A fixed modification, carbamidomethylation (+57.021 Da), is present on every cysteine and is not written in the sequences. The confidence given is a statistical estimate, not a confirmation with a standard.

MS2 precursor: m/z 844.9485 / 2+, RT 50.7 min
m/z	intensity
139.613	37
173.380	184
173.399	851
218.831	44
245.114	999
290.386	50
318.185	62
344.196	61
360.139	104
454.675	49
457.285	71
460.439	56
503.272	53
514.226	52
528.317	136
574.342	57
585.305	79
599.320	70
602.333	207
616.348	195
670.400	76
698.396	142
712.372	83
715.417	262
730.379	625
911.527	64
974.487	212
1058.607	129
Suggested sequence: VAFVNAIPVFIASDPE
Posterior probability: 0.90
Competing matches: none found
Mass error: +0.2 ppm
Bond coverage: 7 of 15
Termini: one end was not made by the enzyme
Order not shown by the fragments: V1-F3, V4-A6, P8-V9, I11-S13, P15-E16
Fragment assignments: y2 245.114 | b3 318.185 | int PVF 344.196 | y3 360.139 | int IPVF 457.285 | int PVFIA 528.317 | b6-NH3 585.305 | b6 602.333 | b7-NH3 698.396 | b7 715.417 | b9 911.527 | y9 974.487 | b10 1058.607

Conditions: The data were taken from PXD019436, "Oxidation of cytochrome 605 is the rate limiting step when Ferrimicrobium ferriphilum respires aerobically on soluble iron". Material from Ferrimicrobium acidiphilum DSM 19497 was analysed. Sample details: run type: fraction series; strain: DSM 19497; material: cells; fraction: basic reverse phase fraction 03. Digest: trypsin. Run on Orbitrap Fusion, fragmented with HCD.